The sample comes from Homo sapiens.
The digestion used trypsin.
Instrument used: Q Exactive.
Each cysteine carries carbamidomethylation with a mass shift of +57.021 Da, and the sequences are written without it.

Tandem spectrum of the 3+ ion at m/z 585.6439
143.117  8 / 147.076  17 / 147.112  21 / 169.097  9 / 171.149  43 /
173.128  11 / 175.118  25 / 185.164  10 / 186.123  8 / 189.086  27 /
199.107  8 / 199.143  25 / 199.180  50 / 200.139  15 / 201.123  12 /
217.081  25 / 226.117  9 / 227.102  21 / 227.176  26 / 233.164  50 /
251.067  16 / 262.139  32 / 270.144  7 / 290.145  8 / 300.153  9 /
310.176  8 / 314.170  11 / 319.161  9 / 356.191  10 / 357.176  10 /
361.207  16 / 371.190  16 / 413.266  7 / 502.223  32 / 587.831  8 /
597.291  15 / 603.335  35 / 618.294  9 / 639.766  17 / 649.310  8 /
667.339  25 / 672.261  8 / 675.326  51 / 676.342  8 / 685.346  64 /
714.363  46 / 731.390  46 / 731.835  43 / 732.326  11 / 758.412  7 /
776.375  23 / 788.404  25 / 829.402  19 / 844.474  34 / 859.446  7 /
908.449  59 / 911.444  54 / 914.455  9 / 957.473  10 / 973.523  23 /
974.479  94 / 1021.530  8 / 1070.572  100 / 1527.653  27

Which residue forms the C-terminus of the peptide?
Lysine (K).

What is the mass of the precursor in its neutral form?
1753.910 Da, obtained as 3 × (m/z − 1.00728).

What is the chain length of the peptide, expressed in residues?
It has 16 residues.

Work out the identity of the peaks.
{"y1": 147.112, "y2": 262.139, "y3": 361.207, "y5": 603.335, "y6": 731.390, "y7": 844.474, "y8": 973.523, "y9": 1070.572, "b2": 217.081, "b7": 685.346, "b9": 911.444, "y6-NH3": 714.363, "b7-H2O": 667.339, "a2": 189.086, "PAT internal": 270.144, "EIQ internal": 371.190}

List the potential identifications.
1. SEAKPATPEIQEIVDK (99%)

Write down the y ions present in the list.
y1, y2, y3, y5, y6, y7, y8 and y9.